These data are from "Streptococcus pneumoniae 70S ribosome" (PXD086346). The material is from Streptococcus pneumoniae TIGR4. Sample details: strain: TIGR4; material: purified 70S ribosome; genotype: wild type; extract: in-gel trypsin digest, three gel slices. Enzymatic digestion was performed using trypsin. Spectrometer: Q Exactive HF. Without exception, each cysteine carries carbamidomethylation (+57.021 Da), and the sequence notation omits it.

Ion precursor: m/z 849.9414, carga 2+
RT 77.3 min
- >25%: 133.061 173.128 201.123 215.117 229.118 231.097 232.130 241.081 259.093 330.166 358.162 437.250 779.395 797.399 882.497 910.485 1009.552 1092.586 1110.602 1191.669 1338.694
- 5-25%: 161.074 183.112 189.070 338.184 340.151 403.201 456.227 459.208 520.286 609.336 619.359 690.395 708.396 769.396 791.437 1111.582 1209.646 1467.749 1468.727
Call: GMITAVSHLVTVEEVN
Probability correct: 0.99
Modifications: none; Molecular formula: C73H123N19O25S; Calculated mass: 1697.8658 Da; Matched intensity: 82%; Bonds covered: 8 of 15; Source protein: Large ribosomal subunit protein uL30 (rpmD, Q97SU4); Precursor neutral mass: 1697.868 Da
Fragment annotation: 910.49: b9, 133.06: y1, 1009.55: b10, 1092.59: b11-H2O, 259.09: internal-EE, 201.12: internal-VT, 232.13: y2, 173.13: internal-VT-CO, 797.40: b8, 241.08: internal-EE-H2O, 229.12: internal-VE, 1110.60: b11, 358.16: internal-VEE, 779.40: b8-H2O, 1191.67: b12-H2O, 330.17: internal-TVE, 437.25: internal-VSHL, 231.10: internal-EE-CO, 189.07: b2, 338.18: internal-SHL, 183.11: internal-VT-H2O, 459.21: internal-TVEE, 1467.75: b14, 403.20: b4, 161.07: a2, 340.15: internal-VEE-H2O, 456.23: b5-H2O